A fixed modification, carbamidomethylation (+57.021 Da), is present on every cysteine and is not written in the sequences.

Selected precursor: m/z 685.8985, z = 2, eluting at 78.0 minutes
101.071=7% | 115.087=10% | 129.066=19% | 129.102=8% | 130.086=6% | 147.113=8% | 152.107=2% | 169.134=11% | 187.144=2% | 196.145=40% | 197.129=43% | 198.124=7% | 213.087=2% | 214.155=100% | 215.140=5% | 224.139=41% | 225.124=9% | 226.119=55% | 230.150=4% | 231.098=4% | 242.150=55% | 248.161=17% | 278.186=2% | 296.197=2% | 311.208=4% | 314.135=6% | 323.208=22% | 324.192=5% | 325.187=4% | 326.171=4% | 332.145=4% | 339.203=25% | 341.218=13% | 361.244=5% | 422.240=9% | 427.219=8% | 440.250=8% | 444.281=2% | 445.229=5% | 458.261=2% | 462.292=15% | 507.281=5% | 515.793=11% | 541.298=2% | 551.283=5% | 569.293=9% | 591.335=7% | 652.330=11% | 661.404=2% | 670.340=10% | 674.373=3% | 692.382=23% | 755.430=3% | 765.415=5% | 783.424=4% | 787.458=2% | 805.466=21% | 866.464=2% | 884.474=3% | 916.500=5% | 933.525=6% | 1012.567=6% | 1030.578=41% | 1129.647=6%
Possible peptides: {"QIVPQITETLTK": 0.75}
Precursor neutral mass: 1369.782 Da
Peaks accounted for: 214.155 a2, 226.119 int. PQ, 242.150 b2, 197.129 int. VP, 224.139 b2-H2O, 1030.578 y9, 339.203 int. PQI, 692.382 y6, 323.208 b3-H2O, 805.466 y7, 248.161 y2, 462.292 y4, 341.218 b3, 515.793 y9++, 169.134 int. VP-CO, 670.340 int. PQITET, 225.124 b2-NH3, 569.293 int. PQITE, 129.102 y1-H2O, 440.250 int. PQIT, 147.113 y1, 198.124 int. PQ-CO, 591.335 y5, 101.071 a1, 933.525 y8, 1129.647 y10, 130.086 y1-NH3, 314.135 int. TET-H2O, 1012.567 y9-H2O, 445.229 int. ITET, 916.500 y8-NH3, 361.244 y3, 324.192 b3-NH3, 507.281 y9-NH3++, 215.140 int. IT, 332.145 int. TET, 230.150 y2-H2O, 325.187 int. VPQ, 231.098 int. TE, 674.373 y6-H2O, 787.458 y7-H2O, 187.144 int. IT-CO, 213.087 int. TE-H2O, 661.404 b6-H2O, 444.281 y4-H2O, 458.261 y8-H2O++

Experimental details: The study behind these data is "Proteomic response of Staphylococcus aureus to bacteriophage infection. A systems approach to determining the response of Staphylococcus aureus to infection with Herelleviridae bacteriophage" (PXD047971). The sample analysed here came from Staphylococcus aureus. Sample conditions: strain: SA191REV (sequence type 239); material: cells; medium: LB. Cleavage enzyme: trypsin. Tandem mass spectra were obtained on Q Exactive HF.